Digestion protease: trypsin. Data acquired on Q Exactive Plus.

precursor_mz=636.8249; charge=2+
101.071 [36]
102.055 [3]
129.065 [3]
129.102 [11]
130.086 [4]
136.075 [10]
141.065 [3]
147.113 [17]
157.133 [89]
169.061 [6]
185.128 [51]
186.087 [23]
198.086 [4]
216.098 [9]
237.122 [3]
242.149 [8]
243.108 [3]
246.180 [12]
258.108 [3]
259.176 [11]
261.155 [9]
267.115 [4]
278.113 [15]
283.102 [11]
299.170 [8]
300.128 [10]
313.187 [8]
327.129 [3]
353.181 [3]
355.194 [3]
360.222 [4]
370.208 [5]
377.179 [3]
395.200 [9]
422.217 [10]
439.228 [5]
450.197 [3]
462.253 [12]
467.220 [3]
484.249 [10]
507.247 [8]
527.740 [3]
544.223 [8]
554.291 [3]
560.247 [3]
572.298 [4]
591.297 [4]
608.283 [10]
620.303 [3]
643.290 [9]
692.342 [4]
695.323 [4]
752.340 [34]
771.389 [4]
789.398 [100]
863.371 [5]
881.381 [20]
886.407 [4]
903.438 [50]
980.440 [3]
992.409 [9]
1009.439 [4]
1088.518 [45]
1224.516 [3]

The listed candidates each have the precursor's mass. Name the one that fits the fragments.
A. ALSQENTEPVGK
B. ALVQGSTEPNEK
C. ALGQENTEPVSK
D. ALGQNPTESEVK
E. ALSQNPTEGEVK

D

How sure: secure
Ion assignments: 101.07 [Imm-Q], 102.06 [Imm-E], 129.10 [y1-H2O], 130.09 [y1-NH3], 147.11 [y1], 157.13 [a2], 185.13 [b2], 186.09 [internal GQ], 242.15 [b3], 243.11 [internal QN], 246.18 [y2], 299.17 [internal LGQ], 300.13 [internal GQN], 353.18 [b4-NH3], 370.21 [b4], 395.20 [y7++], 462.25 [y4], 467.22 [b5-NH3], 484.25 [b5], 507.25 [y9-H2O++], 544.22 [internal PTESE], 591.30 [y5], 643.29 [internal PTESEV], 692.34 [y6], 771.39 [y7-H2O], 789.40 [y7], 886.41 [y8-NH3], 903.44 [y8], 1088.52 [y10]